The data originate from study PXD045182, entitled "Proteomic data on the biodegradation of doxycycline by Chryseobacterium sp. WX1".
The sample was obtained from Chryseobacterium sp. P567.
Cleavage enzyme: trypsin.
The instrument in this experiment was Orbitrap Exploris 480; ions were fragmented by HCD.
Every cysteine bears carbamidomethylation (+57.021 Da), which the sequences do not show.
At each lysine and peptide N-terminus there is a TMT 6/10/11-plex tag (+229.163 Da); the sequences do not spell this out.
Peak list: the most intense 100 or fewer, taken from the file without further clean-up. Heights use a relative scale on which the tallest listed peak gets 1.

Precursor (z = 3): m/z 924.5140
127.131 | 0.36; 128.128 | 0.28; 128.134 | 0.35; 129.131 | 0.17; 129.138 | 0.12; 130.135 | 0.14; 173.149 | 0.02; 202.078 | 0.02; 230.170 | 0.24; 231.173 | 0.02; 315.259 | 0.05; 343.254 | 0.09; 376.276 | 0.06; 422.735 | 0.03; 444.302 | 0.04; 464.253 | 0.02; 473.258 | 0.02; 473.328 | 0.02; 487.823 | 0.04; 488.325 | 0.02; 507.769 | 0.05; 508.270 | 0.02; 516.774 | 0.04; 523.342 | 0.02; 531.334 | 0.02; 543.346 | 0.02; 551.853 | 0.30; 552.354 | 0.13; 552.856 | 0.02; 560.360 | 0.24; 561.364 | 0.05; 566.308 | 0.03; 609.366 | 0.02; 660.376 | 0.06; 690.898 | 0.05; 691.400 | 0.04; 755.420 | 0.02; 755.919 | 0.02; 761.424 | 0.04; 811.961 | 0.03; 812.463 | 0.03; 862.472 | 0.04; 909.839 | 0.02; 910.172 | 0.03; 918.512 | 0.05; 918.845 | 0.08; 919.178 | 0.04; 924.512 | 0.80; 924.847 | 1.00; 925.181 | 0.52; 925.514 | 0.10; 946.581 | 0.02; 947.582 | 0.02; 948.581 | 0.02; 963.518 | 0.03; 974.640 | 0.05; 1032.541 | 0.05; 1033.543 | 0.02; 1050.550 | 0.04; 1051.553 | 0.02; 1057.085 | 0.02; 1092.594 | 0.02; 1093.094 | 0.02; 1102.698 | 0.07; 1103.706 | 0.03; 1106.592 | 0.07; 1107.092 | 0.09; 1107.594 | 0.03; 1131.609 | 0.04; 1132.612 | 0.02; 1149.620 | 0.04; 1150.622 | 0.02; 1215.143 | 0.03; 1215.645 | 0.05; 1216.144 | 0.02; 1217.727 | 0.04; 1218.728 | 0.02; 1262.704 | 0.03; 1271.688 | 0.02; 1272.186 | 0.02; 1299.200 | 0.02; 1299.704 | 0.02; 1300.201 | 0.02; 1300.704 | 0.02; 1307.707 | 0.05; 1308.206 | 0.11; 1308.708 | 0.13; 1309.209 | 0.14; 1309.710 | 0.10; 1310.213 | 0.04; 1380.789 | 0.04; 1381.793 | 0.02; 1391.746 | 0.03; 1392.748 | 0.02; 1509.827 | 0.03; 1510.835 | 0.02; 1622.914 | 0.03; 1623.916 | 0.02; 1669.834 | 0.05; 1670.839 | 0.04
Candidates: {"ITSETTTSVLEYDGAGKPSK": "99%"}
PTMs: only the fixed ones; Mass error: -0.3 ppm; Matched intensity: 86%; Backbone bonds with an ion: 17 of 19; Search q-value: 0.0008; Protein: DUF4595 domain-containing protein (EU348_03610, A0A411DIX2); Location: 69-88; Precursor neutral mass: 2770.520 Da; Stretches of unproven order: G16-K17, P18-S19
Marked peaks:
| m/z | ion |
|---|---|
| 127.13 | tag reporter |
| 128.13 | tag reporter |
| 128.13 | tag reporter |
| 129.13 | tag reporter |
| 129.14 | tag reporter |
| 130.14 | tag reporter |
| 230.17 | cleaved tag |
| 231.17 | cleaved tag M+1 |
| 315.26 | a1 |
| 343.25 | b1 |
| 376.28 | y1 |
| 444.30 | b2 |
| 487.82 | y5^2+ |
| 488.33 | y5^2+ M+1 |
| 523.34 | y6^2+ |
| 531.33 | b3 |
| 543.35 | internal-GAGK |
| 551.85 | y7^2+ |
| 552.35 | y7^2+ M+1 |
| 552.86 | y7^2+ M+2 |
| 560.36 | y3 |
| 561.36 | y3 M+1 |
| 609.37 | y8^2+ |
| 660.38 | b4 |
| 690.90 | y9^2+ |
| 691.40 | y9^2+ M+1 |
| 755.42 | y10^2+ |
| 755.92 | y10^2+ M+1 |
| 761.42 | b5 |
| 811.96 | y11^2+ |
| 812.46 | y11^2+ M+1 |
| 862.47 | b6 |
| 918.51 | precursor-H2O^3+ |
| 918.85 | precursor-H2O^3+ M+1 |
| 919.18 | precursor-H2O^3+ M+2 |
| 924.51 | precursor^3+ |
| 924.85 | precursor^3+ M+1 |
| 925.18 | precursor^3+ M+2 |
| 925.51 | precursor^3+ M+3 |
| 963.52 | b7 |
| 974.64 | y5 |
| 1032.54 | b8-H2O |
| 1033.54 | b8-H2O M+1 |
| 1050.55 | b8 |
| 1051.55 | b8 M+1 |
| 1102.70 | y7 |
| 1103.71 | y7 M+1 |
| 1106.59 | b17^2+ |
| 1107.09 | b17^2+ M+1 |
| 1107.59 | b17^2+ M+2 |
| 1131.61 | b9-H2O |
| 1132.61 | b9-H2O M+1 |
| 1149.62 | b9 |
| 1150.62 | b9 M+1 |
| 1215.14 | y19^2+ |
| 1215.65 | y19^2+ M+1 |
| 1216.14 | y19^2+ M+2 |
| 1217.73 | y8 |
| 1218.73 | y8 M+1 |
| 1262.70 | b10 |
| 1380.79 | y9 |
| 1381.79 | y9 M+1 |
| 1391.75 | b11 |
| 1392.75 | b11 M+1 |
| 1509.83 | y10 |
| 1510.84 | y10 M+1 |
| 1622.91 | y11 |
| 1623.92 | y11 M+1 |
| 1669.83 | b13 |
| 1670.84 | b13 M+1 |